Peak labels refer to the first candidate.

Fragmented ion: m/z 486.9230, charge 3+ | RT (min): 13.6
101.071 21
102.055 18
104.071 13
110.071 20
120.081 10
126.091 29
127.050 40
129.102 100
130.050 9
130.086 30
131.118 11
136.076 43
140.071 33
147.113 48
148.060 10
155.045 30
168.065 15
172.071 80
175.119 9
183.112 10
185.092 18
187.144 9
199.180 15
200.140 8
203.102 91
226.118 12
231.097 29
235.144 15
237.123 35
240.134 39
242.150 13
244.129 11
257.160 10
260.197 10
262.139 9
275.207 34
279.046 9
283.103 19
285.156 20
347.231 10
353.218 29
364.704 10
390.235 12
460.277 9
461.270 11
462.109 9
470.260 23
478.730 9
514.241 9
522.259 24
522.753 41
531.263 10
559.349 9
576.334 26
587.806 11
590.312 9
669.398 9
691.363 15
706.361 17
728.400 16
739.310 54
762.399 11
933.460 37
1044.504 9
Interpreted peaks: 147.113 -> y1; 275.207 -> y2; 390.235 -> y3; 576.334 -> y5; 691.363 -> y6; 762.399 -> y7; 933.460 -> y9; 531.263 -> y10 2+; 587.806 -> y11 2+; 172.071 -> b2; 285.156 -> b3; 129.102 -> y1-H2O; 130.086 -> y1-NH3; 1044.504 -> y10-NH3; 522.259 -> y10-H2O 2+; 522.753 -> y10-NH3 2+; 155.045 -> b2-NH3; 257.160 -> a3; 101.071 -> immonium Q
Candidates, best first:
  GNIIQGNADSVDKK, probability 99%
Modified residues: none; Precursor mass error: -0.2 ppm; Matched intensity: 40%; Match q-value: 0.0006; Organism: Drosophila melanogaster

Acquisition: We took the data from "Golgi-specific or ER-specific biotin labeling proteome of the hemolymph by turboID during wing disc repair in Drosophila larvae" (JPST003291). This one is from Drosophila melanogaster. Larval hemolymph was collected; biotinylated proteins were captured on NeutrAvidin beads, trypsin-digested and desalted on SDB tips. Peptides ran on EASY-nLC 1200 with a C18 nano column and Q Exactive in data-dependent mode, with label-free quantification. Conditions of this sample: material: larval hemolymph; genotype: fat body Mgat2-V5-TurboID (Golgi-targeted); treatment: wing disc ablation. The digesting enzyme was trypsin. Run on Q Exactive, fragmented with HCD.